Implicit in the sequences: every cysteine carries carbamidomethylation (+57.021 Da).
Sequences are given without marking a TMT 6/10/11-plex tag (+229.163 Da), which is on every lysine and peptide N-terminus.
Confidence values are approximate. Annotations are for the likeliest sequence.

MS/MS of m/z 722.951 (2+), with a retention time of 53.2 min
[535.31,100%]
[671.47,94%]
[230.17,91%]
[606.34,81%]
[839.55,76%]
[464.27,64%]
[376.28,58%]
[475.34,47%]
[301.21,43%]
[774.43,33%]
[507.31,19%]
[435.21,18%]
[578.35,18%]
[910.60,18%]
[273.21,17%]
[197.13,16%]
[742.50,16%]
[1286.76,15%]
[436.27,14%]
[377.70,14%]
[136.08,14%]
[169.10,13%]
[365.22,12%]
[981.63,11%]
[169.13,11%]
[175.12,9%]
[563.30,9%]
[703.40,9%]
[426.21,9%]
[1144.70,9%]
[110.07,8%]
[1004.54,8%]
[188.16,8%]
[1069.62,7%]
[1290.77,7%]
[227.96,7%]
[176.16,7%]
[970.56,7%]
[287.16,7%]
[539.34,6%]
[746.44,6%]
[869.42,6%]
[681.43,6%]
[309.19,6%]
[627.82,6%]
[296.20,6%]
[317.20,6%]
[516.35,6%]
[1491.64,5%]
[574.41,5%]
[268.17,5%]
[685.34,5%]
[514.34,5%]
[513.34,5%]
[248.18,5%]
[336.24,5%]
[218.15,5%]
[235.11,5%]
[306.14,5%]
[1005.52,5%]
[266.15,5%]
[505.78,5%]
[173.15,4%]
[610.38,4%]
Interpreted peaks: 376.28 (y1 +K); 475.34 (y2 +V); 574.41 (y3 +V); 671.47 (y4 +P); 742.50 (y5 +A); 839.55 (y6 +P); 910.60 (y7 +A); 981.63 (y8 +A); 1144.70 (y9 +Y); 301.21 (b1 +A); 464.27 (b2 +Y); 535.31 (b3 +A); 606.34 (b4 +A); 703.40 (b5 +P); 774.43 (b6 +A); 970.56 (b8 +PV); 1069.62 (b9 +V); 273.21 (a1); 436.27 (a2); 507.31 (a3); 578.35 (a4); 746.44 (a6); 169.10 (int. AP); 169.13 (int. PV-CO); 197.13 (int. PV); 235.11 (int. YA); 266.15 (int. PAP); 268.17 (int. APV); 296.20 (int. PVV); 306.14 (int. YAA); 365.22 (int. PAPV); 136.08 (imm(Y)); 230.17 (whole tag)
Candidate: AYAAPAPVVK
Reliability: 99%
Modifications: only the fixed ones | Elemental formula: C63[13C]8H115N13[15N]2O16 | Monoisotopic mass: 1443.8855 Da | Intensity explained: 81% | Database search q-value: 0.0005 | Source protein: RE04513p (Ccp84Ag, Q8MRD2) | Residues: 172-181 | Neutral mass: 1443.887 Da | Cleavage: one end was not made by the enzyme

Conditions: The sample was sourced from Drosophila melanogaster. Recorded for this sample: material: embryos; time: 18-24 h after egg laying; extract: anti-HA immunoprecipitation; mixed conditions: BRWD3-HA IP and Oregon-R control IP, 3 replicates each. Digestion enzyme: trypsin. Instrument: Orbitrap Fusion; fragmentation: HCD.